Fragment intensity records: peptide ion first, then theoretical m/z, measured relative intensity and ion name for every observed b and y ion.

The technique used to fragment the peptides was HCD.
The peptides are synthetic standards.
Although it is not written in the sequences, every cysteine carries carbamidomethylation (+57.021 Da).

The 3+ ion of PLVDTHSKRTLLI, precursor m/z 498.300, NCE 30
132.10, 11 y1; 211.14, 28 b2; 245.19, 3 y2;
310.21, 6 b3; 332.18, 5 b6^2; 415.78, 3 y7^2;
425.24, 16 b4; 484.31, 6 y8^2; 534.83, 24 y9^2;
568.31, 2 b10^2; 592.34, 12 y10^2; 624.86, 9 b11^2;
641.88, 100 y11^2; 681.40, 14 b12^2; 698.42, 58 y12^2;
743.51, 4 y6; 830.55, 10 y7

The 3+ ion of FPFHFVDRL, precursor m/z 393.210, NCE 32
132.10, 3 y1; 245.13, 7 b2; 288.20, 20 y2;
393.72, 69 y6^2; 403.23, 22 y3; 467.25, 15 y7^2;
502.30, 45 y4; 515.78, 7 y8^2; 529.26, 6 b4;
649.37, 100 y5; 786.43, 44 y6; 933.49, 15 y7

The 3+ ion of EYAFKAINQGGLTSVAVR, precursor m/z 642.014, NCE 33
175.12, 13 y1; 274.19, 5 y2; 293.11, 9 b2;
345.22, 20 y3; 364.15, 5 b3; 444.29, 23 y4;
531.32, 59 y5; 632.37, 100 y6; 707.41, 7 y14^2;
710.35, 5 b6; 745.46, 16 y7; 780.95, 5 y15^2;
802.48, 41 y8; 816.47, 10 y16^2; 823.43, 4 b7;
859.50, 64 y9; 937.48, 5 b8; 987.56, 10 y10;
1101.60, 13 y11; 1179.58, 4 b11; 1214.69, 5 y12;
1285.72, 6 y13

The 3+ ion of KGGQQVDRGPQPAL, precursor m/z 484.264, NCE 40
132.10, 50 y1; 186.11, 3 b4^2; 186.12, 8 b2;
203.14, 13 y2; 243.15, 5 b3; 250.13, 5 b5^2;
299.67, 1 b6^2; 300.19, 43 y3; 371.20, 10 b4;
435.23, 7 b8^2; 463.74, 35 b9^2; 499.26, 15 b5;
512.27, 33 b10^2; 576.30, 100 b11^2; 598.33, 2 b6;
624.83, 3 b12^2; 660.34, 3 b13^2; 713.36, 3 b7;
853.45, 2 y8; 869.46, 1 b8; 926.48, 1 b9

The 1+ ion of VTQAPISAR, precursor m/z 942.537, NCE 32
175.12, 100 y1; 329.18, 32 b3; 333.19, 22 y3;
400.22, 47 b4; 497.27, 21 b5; 543.32, 43 y5;
614.36, 22 y6

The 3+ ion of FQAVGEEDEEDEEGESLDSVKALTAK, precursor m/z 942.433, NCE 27
276.13, 83 b2; 347.17, 83 b3; 932.54, 17 y9;
1032.98, 33 y19^2; 1190.53, 100 y22^2; 1240.06, 33 y23^2;
1275.58, 67 y24^2

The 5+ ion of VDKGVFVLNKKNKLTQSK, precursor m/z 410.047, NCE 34
147.11, 72 y1; 215.10, 7 b2; 232.13, 3 y4^2;
234.14, 74 y2; 343.20, 12 b3; 352.72, 5 y6^2;
362.20, 20 y3; 396.91, 11 y10^3; 400.22, 57 b4;
409.74, 10 y7^2; 410.25, 20 b11^3; 434.60, 36 y11^3;
463.25, 99 y4; 467.62, 21 y12^3; 473.79, 24 y8^2;
499.29, 22 b5; 516.65, 15 y13^3; 537.84, 47 y9^2;
568.68, 8 y15^3; 576.34, 49 y5; 594.86, 87 y10^2;
646.36, 33 b6; 651.40, 100 y11^2; 700.93, 25 y12^2;
704.43, 17 y6; 774.47, 24 y13^2; 818.47, 38 y7;
946.57, 30 y8; 1074.66, 5 y9

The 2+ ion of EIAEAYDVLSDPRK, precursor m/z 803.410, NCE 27
243.13, 14 b2; 314.17, 5 b3; 400.27, 100 y3;
443.21, 11 b4; 514.25, 14 b5; 582.31, 4 y10^2;
602.33, 15 y5; 646.83, 8 y11^2; 677.31, 3 b6;
682.35, 34 y12^2; 715.41, 22 y6; 738.89, 4 y13^2;
792.34, 11 b7; 814.48, 19 y7; 891.41, 12 b8;
929.51, 27 y8; 1092.57, 38 y9; 1163.61, 24 y10;
1292.65, 13 y11; 1363.69, 17 y12

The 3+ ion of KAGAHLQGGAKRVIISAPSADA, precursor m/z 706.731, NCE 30
205.08, 26 y2; 276.12, 4 y3; 363.15, 2 y4;
460.20, 33 y5; 465.26, 3 b5; 531.24, 5 y6;
578.34, 3 b6; 637.88, 2 b13^2; 694.42, 8 b14^2;
706.40, 3 b7; 750.96, 16 b15^2; 794.48, 13 b16^2;
829.99, 100 b17^2; 922.04, 18 b19^2; 957.56, 28 b20^2;
995.55, 2 y21^2; 1015.07, 5 b21^2